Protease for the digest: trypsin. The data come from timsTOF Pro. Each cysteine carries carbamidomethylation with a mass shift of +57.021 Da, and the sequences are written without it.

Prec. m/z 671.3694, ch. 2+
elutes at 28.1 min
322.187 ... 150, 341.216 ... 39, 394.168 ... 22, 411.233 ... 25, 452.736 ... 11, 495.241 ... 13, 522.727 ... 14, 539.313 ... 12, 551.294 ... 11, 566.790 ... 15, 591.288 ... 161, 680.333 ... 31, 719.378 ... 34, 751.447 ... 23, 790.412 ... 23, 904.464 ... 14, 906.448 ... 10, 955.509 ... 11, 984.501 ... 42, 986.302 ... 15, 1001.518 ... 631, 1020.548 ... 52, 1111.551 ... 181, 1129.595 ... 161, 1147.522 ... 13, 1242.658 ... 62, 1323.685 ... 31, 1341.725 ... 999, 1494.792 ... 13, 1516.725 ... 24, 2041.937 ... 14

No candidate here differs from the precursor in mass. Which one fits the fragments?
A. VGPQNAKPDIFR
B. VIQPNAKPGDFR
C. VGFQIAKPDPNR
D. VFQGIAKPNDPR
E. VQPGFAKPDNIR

Choice B, VIQPNAKPGDFR. Series b and y, matched ions: 3 for A, 10 for B, 1 for C, 1 for D and 1 for E.

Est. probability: 99%
Matched peaks:
m/z 322.19: y2+
m/z 591.29: y5+
m/z 719.38: y6+
m/z 904.46: y8+
m/z 452.74: y8++
m/z 1001.52: y9+
m/z 1242.66: y11+
m/z 341.22: b3+
m/z 751.45: b7+
m/z 1020.55: b10+
m/z 1341.73: parent+
m/z 411.23: internal-PNAK